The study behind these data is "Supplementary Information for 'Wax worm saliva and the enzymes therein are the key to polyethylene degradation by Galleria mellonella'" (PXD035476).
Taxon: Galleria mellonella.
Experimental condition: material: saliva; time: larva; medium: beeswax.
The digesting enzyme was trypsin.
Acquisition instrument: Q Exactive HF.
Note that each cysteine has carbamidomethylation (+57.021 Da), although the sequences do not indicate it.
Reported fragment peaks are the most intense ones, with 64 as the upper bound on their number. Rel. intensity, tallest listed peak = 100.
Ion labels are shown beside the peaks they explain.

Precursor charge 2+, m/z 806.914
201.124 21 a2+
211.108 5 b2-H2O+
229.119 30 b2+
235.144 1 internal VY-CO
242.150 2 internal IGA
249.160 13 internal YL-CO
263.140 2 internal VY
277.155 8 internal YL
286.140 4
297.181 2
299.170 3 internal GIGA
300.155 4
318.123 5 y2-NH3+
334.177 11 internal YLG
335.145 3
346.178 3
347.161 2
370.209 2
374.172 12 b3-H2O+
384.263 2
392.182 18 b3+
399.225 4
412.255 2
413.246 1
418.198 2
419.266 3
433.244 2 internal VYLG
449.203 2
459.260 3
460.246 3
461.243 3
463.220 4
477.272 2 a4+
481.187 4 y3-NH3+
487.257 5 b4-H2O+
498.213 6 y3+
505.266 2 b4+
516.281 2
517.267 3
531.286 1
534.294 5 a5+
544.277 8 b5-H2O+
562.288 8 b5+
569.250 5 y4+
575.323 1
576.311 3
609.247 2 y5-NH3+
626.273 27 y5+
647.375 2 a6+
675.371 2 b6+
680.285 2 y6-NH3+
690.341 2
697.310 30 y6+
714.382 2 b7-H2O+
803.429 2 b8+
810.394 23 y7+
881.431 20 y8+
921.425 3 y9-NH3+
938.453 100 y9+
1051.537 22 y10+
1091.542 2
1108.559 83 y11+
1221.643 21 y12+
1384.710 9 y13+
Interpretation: EVYLGIGALAGAYCR
Match confidence: very high
Explained intensity: 89%; Bonds covered: 11 of 14; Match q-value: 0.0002; Protein match: Apolipophorin isoform X1 (LOC113521068, A0A6J1X726); Location: 414-428; Neutral mass: 1611.813 Da; Stretches of unproven order: E1-V2, Y13-R15